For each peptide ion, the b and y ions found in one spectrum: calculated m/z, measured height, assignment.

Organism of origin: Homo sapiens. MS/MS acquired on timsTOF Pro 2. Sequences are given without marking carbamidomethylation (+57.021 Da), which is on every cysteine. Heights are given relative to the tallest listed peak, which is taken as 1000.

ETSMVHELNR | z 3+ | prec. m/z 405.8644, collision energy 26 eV
> [289.162,299] "y2"
> [334.677,557] "y5²⁺"
> [384.212,1000] "y6²⁺"
> [402.246,283] "y3"
> [493.248,211] "y8²⁺"
> [531.289,814] "y4"
> [668.347,278] "y5"
> [767.416,129] "y6"
> [898.456,258] "y7"

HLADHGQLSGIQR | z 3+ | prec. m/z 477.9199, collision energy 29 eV
> [251.150,488] "b2"
> [287.640,130] "b5²⁺"
> [303.178,87] "y2"
> [316.151,204] "b6²⁺"
> [337.203,141] "y6²⁺"
> [380.180,662] "b7²⁺"
> [416.262,261] "y3"
> [436.722,191] "b8²⁺"
> [437.214,883] "b4"
> [473.283,311] "y4"
> [480.238,217] "b9²⁺"
> [498.273,508] "y9²⁺"
> [508.749,268] "b10²⁺"
> [555.786,87] "y10²⁺"
> [560.315,1000] "y5"
> [574.273,74] "b5"
> [591.305,201] "y11²⁺"
> [631.295,281] "b6"
> [647.847,204] "y12²⁺"
> [673.399,595] "y6"
> [759.353,80] "b7"
> [801.458,251] "y7"
> [858.479,281] "y8"
> [995.538,70] "y9"

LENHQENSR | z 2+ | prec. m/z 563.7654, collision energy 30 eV
> [243.134,373] "b2"
> [262.151,232] "y2"
> [357.177,368] "b3"
> [376.194,292] "y3"
> [494.236,303] "b4"
> [505.237,308] "y4"
> [622.294,162] "b5"
> [633.295,1000] "y5"
> [751.337,146] "b6"
> [770.354,384] "y6"
> [884.397,508] "y7"
> [1013.440,141] "y8"

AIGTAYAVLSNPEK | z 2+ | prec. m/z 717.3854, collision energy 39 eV
> [343.198,402] "b4"
> [373.208,750] "y3"
> [414.235,315] "b5"
> [487.251,750] "y4"
> [574.283,543] "y5"
> [577.298,728] "b6"
> [648.335,109] "b7"
> [687.367,1000] "y6"
> [786.436,370] "y7"
> [857.473,598] "y8"
> [1020.536,120] "y9"
> [1091.573,120] "y10"
> [1249.642,109] "y12"

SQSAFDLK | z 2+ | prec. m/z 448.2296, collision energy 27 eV
> [216.098,288] "b2"
> [260.197,449] "y2"
> [303.130,178] "b3"
> [375.224,216] "y3"
> [522.292,275] "y4"
> [593.329,208] "y5"
> [680.361,1000] "y6"

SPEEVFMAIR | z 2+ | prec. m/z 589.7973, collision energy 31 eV
> [288.203,482] "y2"
> [314.135,614] "b3"
> [359.240,578] "y3"
> [443.177,735] "b4"
> [490.281,277] "y4"
> [542.246,458] "b5"
> [637.349,1000] "y5"
> [689.314,133] "b6"
> [736.417,843] "y6"
> [820.355,289] "b7"
> [865.460,868] "y7"
> [994.503,578] "y8"

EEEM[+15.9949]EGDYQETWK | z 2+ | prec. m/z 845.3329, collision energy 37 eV
> [259.092,1000] "b2"
> [333.192,717] "y2"
> [388.135,239] "b3"
> [434.240,1000] "y3"
> [563.282,457] "y4"
> [664.213,478] "b5"
> [691.341,739] "y5"
> [1026.453,848] "y8"
> [1302.531,261] "y10"

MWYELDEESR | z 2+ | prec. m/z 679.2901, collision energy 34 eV
> [262.151,188] "y2"
> [318.127,691] "b2"
> [391.194,174] "y3"
> [481.190,53] "b3"
> [520.236,329] "y4"
> [610.233,266] "b4"
> [635.263,681] "y5"
> [723.317,111] "b5"
> [748.347,1000] "y6"
> [838.344,97] "b6"
> [877.390,816] "y7"
> [1040.453,788] "y8"
> [1226.532,140] "y9"

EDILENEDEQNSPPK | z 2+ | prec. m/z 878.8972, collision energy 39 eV
> [244.166,431] "y2"
> [245.077,569] "b2"
> [341.218,903] "y3"
> [358.161,1000] "b3"
> [428.250,625] "y4"
> [471.245,375] "b4"
> [542.293,556] "y5"
> [600.288,750] "b5"
> [670.352,667] "y6"
> [714.330,458] "b6"
> [843.373,722] "b7"
> [914.421,347] "y8"
> [1043.464,278] "y9"
> [1157.507,639] "y10"
> [1286.550,167] "y11"

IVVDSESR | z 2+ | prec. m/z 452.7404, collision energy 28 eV
> [213.160,93] "b2"
> [262.151,43] "y2"
> [391.194,60] "y3"
> [478.226,184] "y4"
> [593.253,489] "y5"
> [692.321,1000] "y6"
> [791.389,175] "y7"

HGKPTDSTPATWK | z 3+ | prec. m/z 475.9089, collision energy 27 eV
> [253.142,366] "y4²⁺"
> [261.145,642] "b5²⁺"
> [301.668,545] "y5²⁺"
> [323.183,276] "b3"
> [333.192,521] "y2"
> [362.175,455] "b7²⁺"
> [412.698,390] "b8²⁺"
> [434.240,382] "y3"
> [453.222,106] "y8²⁺"
> [496.743,301] "b10²⁺"
> [503.746,374] "y9²⁺"
> [505.277,203] "y4"
> [521.283,366] "b5"
> [547.267,195] "b11²⁺"
> [552.272,382] "y10²⁺"
> [602.330,1000] "y5"
> [636.310,715] "b6"
> [703.377,463] "y6"
> [723.342,309] "b7"
> [790.409,431] "y7"
> [824.390,317] "b8"
> [905.436,187] "y8"
> [921.442,81] "b9"
> [992.480,89] "b10"

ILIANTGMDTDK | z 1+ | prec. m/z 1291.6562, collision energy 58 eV
> [411.297,1000] "b4"
> [609.255,189] "y5"
> [626.387,472] "b6"
> [666.276,962] "y6"
> [767.324,660] "y7"
> [814.449,698] "b8"
> [881.367,434] "y8"
> [929.476,736] "b9"
> [952.404,472] "y9"
> [1065.488,208] "y10"